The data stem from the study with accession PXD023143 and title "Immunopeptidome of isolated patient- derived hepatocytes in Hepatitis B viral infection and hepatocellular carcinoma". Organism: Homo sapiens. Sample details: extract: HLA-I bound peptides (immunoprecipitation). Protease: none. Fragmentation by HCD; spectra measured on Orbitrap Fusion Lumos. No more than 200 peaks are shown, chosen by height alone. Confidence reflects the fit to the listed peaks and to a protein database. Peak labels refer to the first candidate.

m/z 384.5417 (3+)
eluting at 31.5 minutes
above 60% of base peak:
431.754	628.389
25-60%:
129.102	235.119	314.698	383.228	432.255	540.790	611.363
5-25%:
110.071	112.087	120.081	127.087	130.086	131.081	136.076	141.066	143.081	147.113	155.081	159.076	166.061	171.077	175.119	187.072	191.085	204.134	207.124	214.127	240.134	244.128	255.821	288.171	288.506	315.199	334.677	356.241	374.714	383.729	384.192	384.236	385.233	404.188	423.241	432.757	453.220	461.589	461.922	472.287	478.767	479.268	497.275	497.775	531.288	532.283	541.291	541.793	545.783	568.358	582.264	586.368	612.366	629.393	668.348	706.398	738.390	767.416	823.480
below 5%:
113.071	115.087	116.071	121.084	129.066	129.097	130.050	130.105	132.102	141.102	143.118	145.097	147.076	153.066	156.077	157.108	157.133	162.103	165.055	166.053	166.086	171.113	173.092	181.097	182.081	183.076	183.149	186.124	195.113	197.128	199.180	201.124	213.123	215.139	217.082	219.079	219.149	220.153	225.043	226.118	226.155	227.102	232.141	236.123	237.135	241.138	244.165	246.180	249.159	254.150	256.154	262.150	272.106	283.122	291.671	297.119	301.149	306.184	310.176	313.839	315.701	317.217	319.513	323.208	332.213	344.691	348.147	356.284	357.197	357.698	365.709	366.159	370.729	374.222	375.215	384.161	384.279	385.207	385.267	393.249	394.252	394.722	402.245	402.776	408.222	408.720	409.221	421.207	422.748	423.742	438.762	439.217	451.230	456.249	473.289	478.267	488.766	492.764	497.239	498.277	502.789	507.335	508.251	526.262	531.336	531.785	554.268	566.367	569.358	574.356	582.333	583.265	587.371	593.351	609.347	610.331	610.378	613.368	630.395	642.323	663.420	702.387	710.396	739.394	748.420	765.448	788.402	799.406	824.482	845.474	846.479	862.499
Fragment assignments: 175.119 -> y1; 262.150 -> y2; 531.336 -> y4; 628.389 -> y5; 314.698 -> y5++; 765.448 -> y6; 862.499 -> y7; 431.754 -> y7++; 288.171 -> y7+++; 497.275 -> y8++; 540.790 -> y9++; 159.076 -> b2; 157.108 -> y1-H2O; 610.378 -> y5-H2O; 611.363 -> y5-NH3; 306.184 -> y5-NH3++; 748.420 -> y6-NH3; 374.222 -> y6-H2O++; 374.714 -> y6-NH3++; 845.474 -> y7-NH3; 422.748 -> y7-H2O++; 423.241 -> y7-NH3++; 488.766 -> y8-NH3++; 141.066 -> b2-H2O; 272.106 -> b3-H2O; 131.081 -> a2; 191.085 -> SM-CO internal; 207.124 -> PH-CO internal; 219.079 -> SM internal; 235.119 -> PH internal; 366.159 -> MPH internal; 110.071 -> imm(H); 112.087 -> imm(R-NH3); 236.123 -> PH internal iso1; 288.506 -> y7+++ iso1; 315.199 -> y5++ iso1; 315.701 -> y5++ iso2; 375.215 -> y6-NH3++ iso1; 423.742 -> y7-NH3++ iso1; 432.255 -> y7++ iso1; 432.757 -> y7++ iso2; 497.775 -> y8++ iso1; 498.277 -> y8++ iso2; 541.291 -> y9++ iso1; 541.793 -> y9++ iso2; 612.366 -> y5-NH3 iso1; 613.368 -> y5-NH3 iso2; 629.393 -> y5 iso1; 630.395 -> y5 iso2; 846.479 -> y7-NH3 iso1
Proposed peptide: ASMPHPLRSR
How sure: almost certain, 99%
Elemental formula: C48H82N18O13S; Precursor mass error: +0.3 ppm; Protein match: Protein Shroom4 (SHROOM4, Q9ULL8); Location: 1047-1056; Observed mass: 1150.603 Da; Residues the ladder does not order: L7-R8